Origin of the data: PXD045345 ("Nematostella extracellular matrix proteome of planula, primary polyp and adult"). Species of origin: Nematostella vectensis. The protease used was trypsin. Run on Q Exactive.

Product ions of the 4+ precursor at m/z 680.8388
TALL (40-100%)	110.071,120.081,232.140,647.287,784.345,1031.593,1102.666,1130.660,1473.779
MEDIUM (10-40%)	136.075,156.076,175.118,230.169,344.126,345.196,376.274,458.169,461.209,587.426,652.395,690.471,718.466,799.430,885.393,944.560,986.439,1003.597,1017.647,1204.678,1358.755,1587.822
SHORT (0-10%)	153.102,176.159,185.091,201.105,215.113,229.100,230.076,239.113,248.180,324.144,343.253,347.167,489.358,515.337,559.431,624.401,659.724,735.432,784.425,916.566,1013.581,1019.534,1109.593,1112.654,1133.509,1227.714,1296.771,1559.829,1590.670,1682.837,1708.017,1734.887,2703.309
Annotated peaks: 175.118 is y1, 232.140 is y2, 347.167 is y3, 461.209 is y4, 647.287 is y5, 324.144 is y5++, 784.345 is y6, 885.393 is y7, 986.439 is y8, 1133.509 is y9, 1590.670 is y13, 587.426 is b1, 718.466 is b2, 944.560 is b4, 1031.593 is b5, 1130.660 is b6, 1227.714 is b7, 1358.755 is b8, 1473.779 is b9, 1587.822 is b10, 1734.887 is b11, 215.113 is y2-NH3, 1013.581 is b5-H2O, 1112.654 is b6-H2O, 559.431 is a1, 690.471 is a2, 916.566 is a4, 1003.597 is a5, 1102.666 is a6, 1559.829 is a10, 201.105 is internal MP-CO, 229.100 is internal MP, 230.076 is internal DN, 239.113 is internal TH, 344.126 is internal PMD, 458.169 is internal PMDN, 110.071 is H immonium, 120.081 is F immonium, 230.169 is intact tag
Call: [TMT6plex]-K[TMT6plex]MPESVPMDNFTTHWNDGR [99%]
Modifications: a TMT 6/10/11-plex tag on the N-terminus and a TMT 6/10/11-plex tag on K1
Elemental formula: C113[13C]8H184N30[15N]2O35S2
Calculated monoisotopic mass: 2719.3252 Da
Bond coverage: 17 of 18
Protein match: Calponin-homology (CH) domain-containing protein (NEMVEDRAFT_v1g239614, A7RNL3)
Measured neutral mass: 2719.326 Da
Order not fixed by the main ion series: P3-E4